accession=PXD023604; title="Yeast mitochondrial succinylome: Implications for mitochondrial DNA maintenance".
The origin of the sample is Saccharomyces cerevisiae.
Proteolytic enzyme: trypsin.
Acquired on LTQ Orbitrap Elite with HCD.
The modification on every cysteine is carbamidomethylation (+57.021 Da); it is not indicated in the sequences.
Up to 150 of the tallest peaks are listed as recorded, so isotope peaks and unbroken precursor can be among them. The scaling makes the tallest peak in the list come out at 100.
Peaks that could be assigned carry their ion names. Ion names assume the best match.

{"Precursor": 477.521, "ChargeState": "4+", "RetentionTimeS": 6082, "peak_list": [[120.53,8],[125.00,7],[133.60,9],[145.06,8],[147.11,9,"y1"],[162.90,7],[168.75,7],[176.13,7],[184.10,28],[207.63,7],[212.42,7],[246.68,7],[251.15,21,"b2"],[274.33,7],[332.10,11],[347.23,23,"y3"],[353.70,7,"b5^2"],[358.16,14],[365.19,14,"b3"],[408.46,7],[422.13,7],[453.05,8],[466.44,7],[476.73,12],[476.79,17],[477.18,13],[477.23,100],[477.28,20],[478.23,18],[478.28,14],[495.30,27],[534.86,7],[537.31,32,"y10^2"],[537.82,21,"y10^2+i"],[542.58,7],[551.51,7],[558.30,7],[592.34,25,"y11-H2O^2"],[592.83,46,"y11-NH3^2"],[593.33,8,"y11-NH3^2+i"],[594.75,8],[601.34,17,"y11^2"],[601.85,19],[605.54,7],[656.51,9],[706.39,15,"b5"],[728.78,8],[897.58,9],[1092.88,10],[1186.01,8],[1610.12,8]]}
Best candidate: LHNIK(+100.02)QGIKEDALSLK 0.90
Modified residues: succinylation on K5
Elemental formula: C84H143N23O27
Bond coverage: 6 of 15
Measured neutral mass: 1906.055 Da
Order not shown by the fragments: L1-H2, I4-K5, G7-L13, S14-L15